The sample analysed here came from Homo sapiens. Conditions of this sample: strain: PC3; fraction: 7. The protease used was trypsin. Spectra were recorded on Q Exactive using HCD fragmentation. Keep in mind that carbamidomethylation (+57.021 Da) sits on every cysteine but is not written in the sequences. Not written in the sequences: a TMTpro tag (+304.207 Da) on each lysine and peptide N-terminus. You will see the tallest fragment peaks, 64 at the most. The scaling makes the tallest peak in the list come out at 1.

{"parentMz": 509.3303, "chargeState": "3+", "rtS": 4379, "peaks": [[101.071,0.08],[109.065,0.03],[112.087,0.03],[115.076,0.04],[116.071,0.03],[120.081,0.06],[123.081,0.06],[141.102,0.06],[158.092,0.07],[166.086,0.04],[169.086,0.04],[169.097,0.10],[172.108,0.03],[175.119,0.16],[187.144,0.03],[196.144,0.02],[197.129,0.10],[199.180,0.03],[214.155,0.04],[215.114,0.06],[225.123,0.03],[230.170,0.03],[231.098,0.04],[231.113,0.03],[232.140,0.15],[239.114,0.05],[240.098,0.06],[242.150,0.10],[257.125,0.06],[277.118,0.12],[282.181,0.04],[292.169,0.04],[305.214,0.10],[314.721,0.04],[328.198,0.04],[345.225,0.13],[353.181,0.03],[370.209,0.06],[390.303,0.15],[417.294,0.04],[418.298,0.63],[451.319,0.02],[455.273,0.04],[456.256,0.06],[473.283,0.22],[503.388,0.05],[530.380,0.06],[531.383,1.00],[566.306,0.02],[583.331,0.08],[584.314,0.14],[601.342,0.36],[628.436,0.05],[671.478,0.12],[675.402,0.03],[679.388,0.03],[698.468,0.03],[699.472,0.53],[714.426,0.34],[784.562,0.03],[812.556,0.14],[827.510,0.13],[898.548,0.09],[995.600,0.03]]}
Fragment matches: 101.071 is Q immonium; 112.087 is R-NH3 immonium; 141.102 is internal-PA-CO; 158.092 is y1-NH3+; 169.097 is internal-PA; 175.119 is y1+; 214.155 is internal-LQ-CO; 215.114 is y2-NH3+; 232.140 is y2+; 242.150 is internal-LQ; 257.125 is internal-QQ; 282.181 is internal-LPA; 305.214 is whole tag; 328.198 is y3-NH3+; 345.225 is y3+; 370.209 is internal-LQQ; 390.303 is a1+; 418.298 is b1+; 455.273 is y4-H2O+; 456.256 is y4-NH3+; 473.283 is y4+; 503.388 is a2+; 531.383 is b2+; 584.314 is y5-NH3+; 601.342 is y5+; 628.436 is b3+; 671.478 is a4+; 699.472 is b4+; 714.426 is y6+; 784.562 is a5+; 812.556 is b5+; 827.510 is y7+; 898.548 is y8+; 995.600 is y9+
What it could be: {"LLPALLQQIGR": "secure, 99%"}
Elemental formula: C64[13C]7H125N17[15N]2O17
Calculated monoisotopic mass: 1524.9676 Da
Mass error: +0.9 ppm
Matched intensity: 81%
Bonds covered: 10 of 10
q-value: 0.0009
Organism: Homo sapiens
Precursor neutral mass: 1524.969 Da